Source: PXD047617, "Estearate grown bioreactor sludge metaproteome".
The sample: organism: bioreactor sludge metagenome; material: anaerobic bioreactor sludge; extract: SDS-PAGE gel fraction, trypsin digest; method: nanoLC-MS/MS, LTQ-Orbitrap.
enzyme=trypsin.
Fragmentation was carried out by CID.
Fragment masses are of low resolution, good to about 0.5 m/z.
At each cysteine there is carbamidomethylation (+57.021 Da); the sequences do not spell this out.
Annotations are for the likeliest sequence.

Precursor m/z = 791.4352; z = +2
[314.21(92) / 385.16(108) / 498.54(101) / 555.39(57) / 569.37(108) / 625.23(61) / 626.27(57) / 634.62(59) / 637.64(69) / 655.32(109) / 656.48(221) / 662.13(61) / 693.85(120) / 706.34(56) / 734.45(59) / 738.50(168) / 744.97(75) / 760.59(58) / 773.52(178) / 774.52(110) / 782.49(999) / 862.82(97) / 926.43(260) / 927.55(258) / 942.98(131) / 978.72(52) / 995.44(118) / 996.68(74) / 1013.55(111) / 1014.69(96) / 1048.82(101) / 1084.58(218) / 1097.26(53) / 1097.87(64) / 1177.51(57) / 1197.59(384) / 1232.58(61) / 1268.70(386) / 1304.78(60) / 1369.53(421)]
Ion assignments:
- y3 +TGH, 314.21
- y4 +A, 385.16
- y6 +AI, 569.37
- y7 +S, 656.48
- b8, 655.32
- b11 +GIT, 926.43
- b12 +S, 1013.55
- b13 +A, 1084.58
- b14 +I, 1197.59
- b15 +A, 1268.70
- b16 +T, 1369.53
- y15-H2O^2+, 662.13
- b12-H2O, 995.44
- prec-H2O^2+, 782.49
ID: AAVLAAASGITSAIATGH, 0.90
Modifications: none; Formula: C68H116N20O23; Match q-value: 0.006; Order not shown by the fragments: A1-S8, G9-T11, G17-H18